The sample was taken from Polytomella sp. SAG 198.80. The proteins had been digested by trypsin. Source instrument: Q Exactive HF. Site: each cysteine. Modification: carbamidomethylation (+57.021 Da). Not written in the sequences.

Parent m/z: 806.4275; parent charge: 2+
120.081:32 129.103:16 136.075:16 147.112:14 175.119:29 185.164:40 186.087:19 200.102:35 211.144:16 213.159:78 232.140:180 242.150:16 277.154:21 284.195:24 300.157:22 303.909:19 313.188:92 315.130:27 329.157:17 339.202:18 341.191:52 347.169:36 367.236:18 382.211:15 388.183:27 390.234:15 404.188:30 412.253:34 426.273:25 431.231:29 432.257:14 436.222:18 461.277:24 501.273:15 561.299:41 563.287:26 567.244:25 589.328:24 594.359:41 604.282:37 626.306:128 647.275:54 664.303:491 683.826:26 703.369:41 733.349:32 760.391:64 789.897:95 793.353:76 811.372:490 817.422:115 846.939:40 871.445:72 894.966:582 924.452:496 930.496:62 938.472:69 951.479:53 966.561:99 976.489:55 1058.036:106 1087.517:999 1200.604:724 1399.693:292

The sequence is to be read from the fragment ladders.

A precursor at m/z 806.4275 with charge 2+ means a neutral mass of 1610.840 Da.

y-ion series, C-terminus onward, starting at 19.018 (water plus a proton):
y1 175.119: +156.101 = R
y2 232.140: +57.021 = G
y3 347.169: +115.029 = possibly D
y4 404.188: +57.019 = G
y5 567.244: +163.056 = Y
y6 664.303: +97.059 = P
y7 811.372: +147.069 = F
y8 924.452: +113.080 = L/I
y9 1087.517: +163.065 = Y
y10 1200.604: +113.087 = L/I
y12 1399.693: +199.089 = a gap that fits A + Q (order open)
Gap between the last y ion and the whole peptide (MH+): 212.15 = a gap that fits L/I + V (order open)

Start at 1.007 (a proton) and follow the b series from the N-terminus:
b2 213.159: +212.152 = a gap that fits L/I + V (order open)
b3 284.195: +71.036 = A
b4 412.253: +128.058 = Q

So far the sequence reads {212.152}AQLYLFPYG{115.029}GR, with masses in place of the unread parts. Read L as L or I.

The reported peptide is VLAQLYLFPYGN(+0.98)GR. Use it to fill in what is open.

- VL: calculated 212.152, observed 212.152
- N(+0.98): calculated 115.027, observed 115.029
Calculated mass 1610.846 Da; observed 1610.840 Da.

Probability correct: 0.98
Annotation: 175.119 -> y_1 +R; 232.140 -> y_2 +G; 347.169 -> y_3 +N(+0.98); 404.188 -> y_4 +G; 567.244 -> y_5 +Y; 664.303 -> y_6 +P; 811.372 -> y_7 +F; 924.452 -> y_8 +L; 1087.517 -> y_9 +Y; 1200.604 -> y_10 +L; 1399.693 -> y_12 +AQ; 213.159 -> b_2 +VL; 284.195 -> b_3 +A; 412.253 -> b_4 +Q; 329.157 -> y_3-H2O; 647.275 -> y_6-NH3; 185.164 -> a_2; 200.102 -> internal-AQ; 242.150 -> internal-QL; 277.154 -> internal-LY; 313.188 -> internal-LAQ; 426.273 -> internal-LAQL; 120.081 -> imm F; 136.075 -> imm Y